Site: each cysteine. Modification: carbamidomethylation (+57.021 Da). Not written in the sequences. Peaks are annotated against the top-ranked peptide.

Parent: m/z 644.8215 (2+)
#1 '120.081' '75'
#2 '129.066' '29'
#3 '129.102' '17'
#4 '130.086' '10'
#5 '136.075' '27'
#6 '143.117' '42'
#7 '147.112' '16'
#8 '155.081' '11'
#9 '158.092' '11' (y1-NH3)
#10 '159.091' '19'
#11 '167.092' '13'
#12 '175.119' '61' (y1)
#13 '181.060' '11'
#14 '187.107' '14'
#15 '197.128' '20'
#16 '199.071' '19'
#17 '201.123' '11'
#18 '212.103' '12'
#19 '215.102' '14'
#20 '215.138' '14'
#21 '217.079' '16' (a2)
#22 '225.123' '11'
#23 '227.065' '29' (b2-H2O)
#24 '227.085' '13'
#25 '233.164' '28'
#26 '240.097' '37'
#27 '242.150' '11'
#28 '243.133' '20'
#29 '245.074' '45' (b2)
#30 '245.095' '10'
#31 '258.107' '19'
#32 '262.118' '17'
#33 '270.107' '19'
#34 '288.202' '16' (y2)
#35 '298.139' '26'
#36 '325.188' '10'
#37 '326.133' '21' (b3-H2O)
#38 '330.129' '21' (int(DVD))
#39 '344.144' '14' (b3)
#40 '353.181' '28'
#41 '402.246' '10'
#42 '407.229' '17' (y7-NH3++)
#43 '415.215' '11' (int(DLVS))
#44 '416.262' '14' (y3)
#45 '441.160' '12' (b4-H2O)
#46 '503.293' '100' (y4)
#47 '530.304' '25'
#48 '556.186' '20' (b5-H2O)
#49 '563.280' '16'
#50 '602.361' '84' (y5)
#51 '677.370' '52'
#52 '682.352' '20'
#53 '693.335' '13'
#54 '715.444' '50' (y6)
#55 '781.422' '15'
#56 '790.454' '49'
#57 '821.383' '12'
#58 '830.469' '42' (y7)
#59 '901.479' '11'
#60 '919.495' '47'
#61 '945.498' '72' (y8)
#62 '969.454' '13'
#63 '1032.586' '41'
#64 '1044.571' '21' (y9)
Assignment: EDVDDLVSQLR [99%]
PTMs: none
Matched intensity: 42%
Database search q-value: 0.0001
Protein match: Nucleoprotein TPR (TPR, P12270)
Protein positions: 932-942
Species: Homo sapiens
Measured neutral mass: 1287.628 Da

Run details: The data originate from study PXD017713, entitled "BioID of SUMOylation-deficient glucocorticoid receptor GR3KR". Source species: Homo sapiens. Proteins were cut into peptides with trypsin. The fragmentation method was HCD, and the measurements were made on LTQ Orbitrap Elite.